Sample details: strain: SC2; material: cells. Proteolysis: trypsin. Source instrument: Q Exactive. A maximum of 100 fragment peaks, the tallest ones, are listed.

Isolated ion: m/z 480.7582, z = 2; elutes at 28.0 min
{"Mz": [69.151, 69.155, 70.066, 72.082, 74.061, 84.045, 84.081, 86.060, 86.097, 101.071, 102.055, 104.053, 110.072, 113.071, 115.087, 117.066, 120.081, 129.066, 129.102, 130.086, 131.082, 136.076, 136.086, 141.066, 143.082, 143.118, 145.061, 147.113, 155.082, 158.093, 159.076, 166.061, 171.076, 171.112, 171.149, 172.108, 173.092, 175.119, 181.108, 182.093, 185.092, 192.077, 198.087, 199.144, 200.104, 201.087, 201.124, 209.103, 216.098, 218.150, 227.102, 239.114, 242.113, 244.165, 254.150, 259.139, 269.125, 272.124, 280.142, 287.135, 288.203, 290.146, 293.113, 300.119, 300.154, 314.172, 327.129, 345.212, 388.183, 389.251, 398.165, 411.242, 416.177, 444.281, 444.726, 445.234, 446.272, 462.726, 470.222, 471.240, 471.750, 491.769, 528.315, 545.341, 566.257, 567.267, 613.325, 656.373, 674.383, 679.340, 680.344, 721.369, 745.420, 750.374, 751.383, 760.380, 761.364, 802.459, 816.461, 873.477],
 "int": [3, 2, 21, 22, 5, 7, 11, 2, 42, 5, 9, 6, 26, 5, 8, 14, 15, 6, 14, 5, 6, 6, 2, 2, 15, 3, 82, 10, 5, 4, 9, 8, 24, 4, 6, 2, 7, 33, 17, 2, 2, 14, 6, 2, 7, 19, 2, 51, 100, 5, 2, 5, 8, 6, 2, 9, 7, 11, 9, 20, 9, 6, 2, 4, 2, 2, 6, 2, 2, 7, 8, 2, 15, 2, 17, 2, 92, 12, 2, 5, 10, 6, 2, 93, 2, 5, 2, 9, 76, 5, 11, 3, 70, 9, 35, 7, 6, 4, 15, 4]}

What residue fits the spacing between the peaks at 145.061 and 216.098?
A difference of 71.037 is observed; it matches alanine (A), residue mass 71.037.

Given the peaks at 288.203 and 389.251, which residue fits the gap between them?
A difference of 101.048 is observed; it matches threonine (T), residue mass 101.048.

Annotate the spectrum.
175.119 y1 | 288.203 y2 | 389.251 y3 | 446.272 y4 | 545.341 y5 | 674.383 y6 | 745.420 y7 | 816.461 y8 | 873.477 y9 | 145.061 b2 | 216.098 b3 | 287.135 b4 | 416.177 b5 | 158.093 y1-NH3 | 528.315 y5-NH3 | 656.373 y6-H2O | 198.087 b3-H2O | 269.125 b4-H2O | 398.165 b5-H2O | 117.066 a2 | 259.139 a4 | 388.183 a5 | 471.750 parent-H2O(2+) | 101.071 GA-CO internal | 115.087 AA-CO internal | 129.066 GA internal | 131.082 GT-CO internal | 141.066 GT-H2O internal | 143.082 AA internal | 159.076 GT internal | 173.092 AE-CO internal | 200.104 GAA internal | 201.087 AE internal | 272.124 AAE internal | 300.154 AEV internal | 72.082 Imm-V | 74.061 Imm-T | 84.045 Imm-E-H2O | 86.097 Imm-L/I | 102.055 Imm-E

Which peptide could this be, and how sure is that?
SGAAEVGTLR
Probability: 99%

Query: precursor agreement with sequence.
With a calculated m/z of 480.7591, the error comes to -1.8 ppm.